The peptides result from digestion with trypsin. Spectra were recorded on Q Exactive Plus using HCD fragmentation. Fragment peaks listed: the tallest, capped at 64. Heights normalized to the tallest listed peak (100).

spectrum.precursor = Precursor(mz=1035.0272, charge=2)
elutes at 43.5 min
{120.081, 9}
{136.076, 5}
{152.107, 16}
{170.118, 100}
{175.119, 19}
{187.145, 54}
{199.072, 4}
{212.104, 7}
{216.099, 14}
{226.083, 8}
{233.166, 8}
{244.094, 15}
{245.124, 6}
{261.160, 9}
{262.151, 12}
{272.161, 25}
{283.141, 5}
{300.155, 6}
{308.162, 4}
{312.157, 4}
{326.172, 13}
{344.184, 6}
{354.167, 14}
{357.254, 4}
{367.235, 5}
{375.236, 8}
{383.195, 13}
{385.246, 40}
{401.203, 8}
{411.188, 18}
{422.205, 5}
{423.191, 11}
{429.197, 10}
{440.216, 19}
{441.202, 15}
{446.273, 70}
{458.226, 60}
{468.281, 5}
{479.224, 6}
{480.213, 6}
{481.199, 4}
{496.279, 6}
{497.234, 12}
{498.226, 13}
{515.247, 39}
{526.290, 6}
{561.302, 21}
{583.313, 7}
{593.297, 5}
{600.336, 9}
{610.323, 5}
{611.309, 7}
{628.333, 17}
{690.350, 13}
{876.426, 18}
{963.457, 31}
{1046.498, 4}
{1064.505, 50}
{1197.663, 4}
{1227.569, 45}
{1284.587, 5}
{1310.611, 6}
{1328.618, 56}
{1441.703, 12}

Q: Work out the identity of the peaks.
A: 175.12 y1 | 262.15 y2 | 375.24 y3 | 446.27 y4 | 561.30 y5 | 690.35 y6 | 876.43 y7 | 963.46 y8 | 1064.51 y9 | 1227.57 y10 | 1328.62 y11 | 1441.70 y12 | 244.09 b2 | 458.23 b3 | 515.25 b4 | 628.33 b5 | 245.12 y2-NH3 | 1046.50 y9-H2O | 1310.61 y11-H2O | 226.08 b2-H2O | 440.22 b3-H2O | 441.20 b3-NH3 | 497.23 b4-H2O | 498.23 b4-NH3 | 610.32 b5-H2O | 611.31 b5-NH3 | 216.10 a2 | 600.34 a5 | 272.16 internal K(+86.04)G | 300.16 internal DAL | 326.17 internal EK(+86.04)-H2O | 344.18 internal EK(+86.04) | 383.20 internal EK(+86.04)G-H2O | 385.25 internal K(+86.04)GL | 401.20 internal EK(+86.04)G | 429.20 internal EDAL | 136.08 imm Y

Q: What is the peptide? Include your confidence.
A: NEK(+86.04)GLLTYTSWEDALSR 90%

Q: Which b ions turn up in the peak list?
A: b2, b3, b4 and b5.